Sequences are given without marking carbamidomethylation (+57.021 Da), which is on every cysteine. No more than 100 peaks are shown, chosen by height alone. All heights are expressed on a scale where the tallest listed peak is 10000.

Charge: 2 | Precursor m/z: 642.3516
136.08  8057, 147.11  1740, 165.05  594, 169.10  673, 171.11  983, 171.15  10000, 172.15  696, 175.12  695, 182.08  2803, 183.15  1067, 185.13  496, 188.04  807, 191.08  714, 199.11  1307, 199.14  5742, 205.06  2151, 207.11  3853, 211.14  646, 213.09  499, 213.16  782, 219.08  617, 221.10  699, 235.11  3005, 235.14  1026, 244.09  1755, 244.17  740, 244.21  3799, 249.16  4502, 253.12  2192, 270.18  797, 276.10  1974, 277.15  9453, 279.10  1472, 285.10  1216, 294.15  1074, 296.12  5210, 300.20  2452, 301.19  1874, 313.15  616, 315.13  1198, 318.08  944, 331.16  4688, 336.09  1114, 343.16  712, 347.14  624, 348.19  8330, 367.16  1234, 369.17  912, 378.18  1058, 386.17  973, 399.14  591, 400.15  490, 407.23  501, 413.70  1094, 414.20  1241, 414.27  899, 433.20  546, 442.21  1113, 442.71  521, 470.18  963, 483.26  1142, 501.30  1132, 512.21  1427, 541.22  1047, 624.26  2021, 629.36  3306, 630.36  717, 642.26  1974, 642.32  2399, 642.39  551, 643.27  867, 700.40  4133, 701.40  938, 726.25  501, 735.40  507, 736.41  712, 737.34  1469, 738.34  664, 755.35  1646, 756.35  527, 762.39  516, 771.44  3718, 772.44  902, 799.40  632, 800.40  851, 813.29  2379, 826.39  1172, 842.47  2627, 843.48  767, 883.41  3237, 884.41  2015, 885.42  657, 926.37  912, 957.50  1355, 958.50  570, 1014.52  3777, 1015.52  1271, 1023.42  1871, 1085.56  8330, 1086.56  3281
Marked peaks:
ion	m/z
y1	147.11
y2	244.17
y3	301.19
y4	414.27
y5	501.30
y7	629.36
y8	700.40
y9	771.44
y10	842.47
y11	957.50
y12	1014.52
y13	1085.56
b2	199.14
b3	270.18
a2	171.15
int AGD	244.09
int AGDA	315.13
int VAGD	343.16
a2 iso1	172.15
y7 iso1	630.36
y8 iso1	701.40
y9 iso1	772.44
y10 iso1	843.48
y11 iso1	958.50
y12 iso1	1015.52
y13 iso1	1086.56
Best candidate: VVAGDAAAGASLGPK
Estimated confidence: confident
Alternatives: none found
Precursor mass error: +0.4 ppm; Organism: Entamoeba histolytica; Residues whose order the peaks leave open: G9-A10

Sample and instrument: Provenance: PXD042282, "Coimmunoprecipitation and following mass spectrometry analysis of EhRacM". Sampled organism(s): Entamoeba histolytica HM-1:IMSS. Sample details: strain: HM-1:IMSS; material: trophozoites; genotype: empty vector (pEhEx-HA mock); treatment: DSP crosslinking; medium: BIS medium; extract: anti-HA co-immunoprecipitation eluate. Enzyme used for proteolysis: trypsin. The instrument in this experiment was Orbitrap Fusion Lumos.